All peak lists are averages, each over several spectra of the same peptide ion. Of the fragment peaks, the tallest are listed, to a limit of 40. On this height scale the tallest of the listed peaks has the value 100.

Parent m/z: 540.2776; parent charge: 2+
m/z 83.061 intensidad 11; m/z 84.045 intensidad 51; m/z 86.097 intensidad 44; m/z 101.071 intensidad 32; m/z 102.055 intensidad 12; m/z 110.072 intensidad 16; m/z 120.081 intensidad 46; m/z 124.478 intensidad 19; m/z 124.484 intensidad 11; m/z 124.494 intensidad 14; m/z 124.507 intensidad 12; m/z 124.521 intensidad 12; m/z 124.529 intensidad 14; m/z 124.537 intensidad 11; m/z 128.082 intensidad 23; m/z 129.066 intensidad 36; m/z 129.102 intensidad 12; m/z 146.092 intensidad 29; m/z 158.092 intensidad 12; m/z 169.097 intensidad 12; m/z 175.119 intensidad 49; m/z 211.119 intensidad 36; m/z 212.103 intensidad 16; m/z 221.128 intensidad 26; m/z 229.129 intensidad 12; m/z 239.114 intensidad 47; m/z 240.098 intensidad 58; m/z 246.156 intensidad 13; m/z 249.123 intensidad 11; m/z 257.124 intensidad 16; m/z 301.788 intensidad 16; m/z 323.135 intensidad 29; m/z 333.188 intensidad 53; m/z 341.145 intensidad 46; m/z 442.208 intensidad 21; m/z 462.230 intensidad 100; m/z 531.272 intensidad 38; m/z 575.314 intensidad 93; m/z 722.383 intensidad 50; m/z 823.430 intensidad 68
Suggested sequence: QQTFIESAR, probability 0.99
Modifications: none
Molecular formula: C46H74N14O16
Monoisotopic mass: 1078.5407 Da
Matched intensity: 72%
From protein: Glutathione transport system permease protein GsiD (gsiD, P75799)
Taxon: Escherichia coli
Annotation: 175.119 y1, 246.156 y2, 333.188 y3, 462.230 y4, 575.314 y5, 722.383 y6, 823.430 y7, 257.124 b2, 158.092 y1-NH3, 239.114 b2-H2O, 240.098 b2-NH3, 341.145 b3-NH3, 101.071 a1, 229.129 a2, 531.272 precursor-H2O 2+, 221.128 internal-TF-CO, 249.123 internal-TF, 84.045 imm(E-H2O), 86.097 imm(L/I), 102.055 imm(E), 120.081 imm(F)

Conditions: The sample derives from Escherichia coli. Fragmentation used: HCD.